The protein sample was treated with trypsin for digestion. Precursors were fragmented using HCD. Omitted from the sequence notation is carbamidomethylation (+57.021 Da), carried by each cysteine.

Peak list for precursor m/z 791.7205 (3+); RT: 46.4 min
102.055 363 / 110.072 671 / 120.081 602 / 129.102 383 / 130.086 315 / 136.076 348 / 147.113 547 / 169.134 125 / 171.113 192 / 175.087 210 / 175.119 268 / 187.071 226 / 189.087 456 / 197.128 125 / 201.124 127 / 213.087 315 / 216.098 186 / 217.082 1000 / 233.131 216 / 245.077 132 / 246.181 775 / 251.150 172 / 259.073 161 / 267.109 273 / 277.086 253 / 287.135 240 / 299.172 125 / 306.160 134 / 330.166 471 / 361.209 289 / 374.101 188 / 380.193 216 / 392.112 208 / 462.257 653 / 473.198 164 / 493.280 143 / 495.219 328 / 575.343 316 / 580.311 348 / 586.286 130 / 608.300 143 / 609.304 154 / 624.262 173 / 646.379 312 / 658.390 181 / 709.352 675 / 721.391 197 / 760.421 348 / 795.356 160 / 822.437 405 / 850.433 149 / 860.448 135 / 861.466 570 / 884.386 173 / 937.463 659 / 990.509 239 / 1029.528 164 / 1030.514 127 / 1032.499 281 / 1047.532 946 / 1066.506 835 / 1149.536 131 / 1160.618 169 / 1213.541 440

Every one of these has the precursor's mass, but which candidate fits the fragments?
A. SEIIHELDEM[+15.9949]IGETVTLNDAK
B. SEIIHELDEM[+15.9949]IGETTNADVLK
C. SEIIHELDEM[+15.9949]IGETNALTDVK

C, sequence SEIIHELDEM[+15.9949]IGETNALTDVK.

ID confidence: firm
Interpreted peaks:
- 102.06: imm. E
- 110.07: imm. H
- 129.10: y(1)-H2O
- 130.09: y(1)-NH3
- 147.11: y(1)
- 171.11: int(IG)
- 187.07: int(GE)
- 189.09: a(2)
- 216.10: int(TN)
- 217.08: b(2)
- 245.08: int(DE)
- 246.18: y(2)
- 251.15: int(IH)
- 259.07: int(EM[+15.9949]-H2O)
- 267.11: int(HE)
- 277.09: int(EM[+15.9949])
- 287.14: int(TNA)
- 299.17: int(NAL)
- 330.17: b(3)
- 361.21: y(3)
- 374.10: int(DEM[+15.9949]-H2O)
- 380.19: int(IHE)
- 392.11: int(DEM[+15.9949])
- 462.26: y(4)
- 493.28: int(EIIH)
- 495.22: int(HELD)
- 575.34: y(5)
- 580.31: b(5)
- 646.38: y(6)
- 709.35: b(6)
- 760.42: y(7)
- 822.44: b(7)
- 861.47: y(8)
- 937.46: b(8)
- 990.51: y(9)
- 1029.53: y(10)-H2O
- 1030.51: y(10)-NH3
- 1047.53: y(10)
- 1066.51: b(9)
- 1149.54: b(10)-CH4SO
- 1160.62: y(11)
- 1213.54: b(10)